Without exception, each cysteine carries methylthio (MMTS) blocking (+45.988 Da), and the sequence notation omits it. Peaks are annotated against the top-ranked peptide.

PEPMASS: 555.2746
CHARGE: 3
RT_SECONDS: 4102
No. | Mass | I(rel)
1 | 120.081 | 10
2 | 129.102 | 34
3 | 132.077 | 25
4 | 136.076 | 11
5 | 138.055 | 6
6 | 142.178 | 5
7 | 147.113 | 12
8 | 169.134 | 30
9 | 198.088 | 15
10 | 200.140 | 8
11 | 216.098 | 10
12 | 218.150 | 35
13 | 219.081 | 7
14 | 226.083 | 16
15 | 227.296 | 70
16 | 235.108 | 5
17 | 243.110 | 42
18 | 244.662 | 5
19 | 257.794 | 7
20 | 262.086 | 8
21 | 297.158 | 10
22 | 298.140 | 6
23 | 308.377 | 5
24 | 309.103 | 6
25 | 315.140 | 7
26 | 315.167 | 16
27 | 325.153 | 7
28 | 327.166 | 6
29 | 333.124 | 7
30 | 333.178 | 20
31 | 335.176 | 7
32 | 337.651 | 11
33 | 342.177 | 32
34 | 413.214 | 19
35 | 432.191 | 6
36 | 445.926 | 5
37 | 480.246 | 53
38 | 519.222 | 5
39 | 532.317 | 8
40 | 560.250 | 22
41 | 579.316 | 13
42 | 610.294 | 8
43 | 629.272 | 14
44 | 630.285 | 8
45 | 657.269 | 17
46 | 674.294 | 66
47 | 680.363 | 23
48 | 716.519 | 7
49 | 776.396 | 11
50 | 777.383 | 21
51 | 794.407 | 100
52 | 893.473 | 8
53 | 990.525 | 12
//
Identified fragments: 147.113: y1 +K, 218.150: y2 +A, 333.178: y3 +D, 480.246: y4 +F, 579.316: y5 +V, 680.363: y6 +T, 794.407: y7 +N, 893.473: y8 +V, 990.525: y9 +P, 243.110: b2 +NQ, 342.177: b3 +V, 413.214: b4 +A, 560.250: b5 +M[Oxidation], 674.294: b6 +N, 129.102: y1-H2O, 200.140: y2-H2O, 315.167: y3-H2O, 776.396: y7-H2O, 777.383: y7-NH3, 226.083: b2-NH3, 325.153: b3-NH3, 610.294: b6-CH4SO, 657.269: b6-NH3, 198.088: int(NT-H2O), 216.098: int(NT), 219.081: int(AM[Oxidation]), 262.086: int(M[Oxidation]N), 333.124: int(AM[Oxidation]N), 432.191: int(VAM[Oxidation]N), 120.081: F immonium
Peptide matches: {"NQVAM[Oxidation]NPVNTVFDAK": "99%"}
Formula: C71H114N20O24S; Calculated mass: 1662.8036 Da; Backbone bonds with an ion: 13 of 14; Order not shown by the fragments: N1-Q2

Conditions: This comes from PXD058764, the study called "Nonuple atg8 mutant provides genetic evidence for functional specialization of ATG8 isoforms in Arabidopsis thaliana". Species of origin: Arabidopsis thaliana. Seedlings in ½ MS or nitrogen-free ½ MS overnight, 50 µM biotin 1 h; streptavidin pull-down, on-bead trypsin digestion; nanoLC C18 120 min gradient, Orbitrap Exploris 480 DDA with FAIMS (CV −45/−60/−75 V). The sample: strain: Col-0; material: seedlings, 7-day-old; extract: streptavidin pull-down of biotinylated proteins, on-bead trypsin digest. Proteins were proteolysed with trypsin. The measurements used Orbitrap Exploris 480 as the mass spectrometer and HCD for fragmentation.